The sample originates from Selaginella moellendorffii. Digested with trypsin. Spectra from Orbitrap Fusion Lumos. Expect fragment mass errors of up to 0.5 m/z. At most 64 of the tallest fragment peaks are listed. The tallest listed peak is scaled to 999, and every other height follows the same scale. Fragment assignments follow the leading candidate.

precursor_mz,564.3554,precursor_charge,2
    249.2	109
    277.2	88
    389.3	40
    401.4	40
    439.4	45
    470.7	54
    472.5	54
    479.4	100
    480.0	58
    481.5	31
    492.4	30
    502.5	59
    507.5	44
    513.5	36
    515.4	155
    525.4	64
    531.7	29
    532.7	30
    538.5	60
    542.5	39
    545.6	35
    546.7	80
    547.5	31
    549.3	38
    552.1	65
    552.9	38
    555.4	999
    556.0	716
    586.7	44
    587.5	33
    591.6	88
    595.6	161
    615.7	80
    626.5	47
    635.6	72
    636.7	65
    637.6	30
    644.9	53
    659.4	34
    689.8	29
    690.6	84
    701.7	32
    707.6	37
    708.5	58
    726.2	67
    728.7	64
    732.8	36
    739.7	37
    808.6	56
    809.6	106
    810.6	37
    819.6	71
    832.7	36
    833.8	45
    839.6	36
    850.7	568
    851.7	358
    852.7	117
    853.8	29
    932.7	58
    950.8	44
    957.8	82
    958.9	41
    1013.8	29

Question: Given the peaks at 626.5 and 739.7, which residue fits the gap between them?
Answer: The gap is 113.2, which matches leucine or isoleucine (L/I), residue mass 113.1.

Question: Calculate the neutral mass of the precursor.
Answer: 1126.696 Da. Working: subtract the proton mass 1.00728 from the m/z, then multiply by 2.

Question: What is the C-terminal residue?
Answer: Lysine, K.

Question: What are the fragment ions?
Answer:
389.3,y3
479.4,y8(2+)
502.5,y4
513.5,b5
555.4,precursor-H2O(2+)
615.7,y5
626.5,b6
728.7,y6
739.7,b7
957.8,y8
958.9,y8 isotope

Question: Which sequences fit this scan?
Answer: VATQLLLIEK
How sure: highly likely
Other candidates: none in contention

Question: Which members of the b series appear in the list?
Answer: b5, b6 and b7.

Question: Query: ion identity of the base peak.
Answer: The ion at m/z 555.4 is precursor-H2O(2+), corresponding to the whole peptide after loss of water.

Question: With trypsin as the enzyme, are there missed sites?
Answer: No missed sites.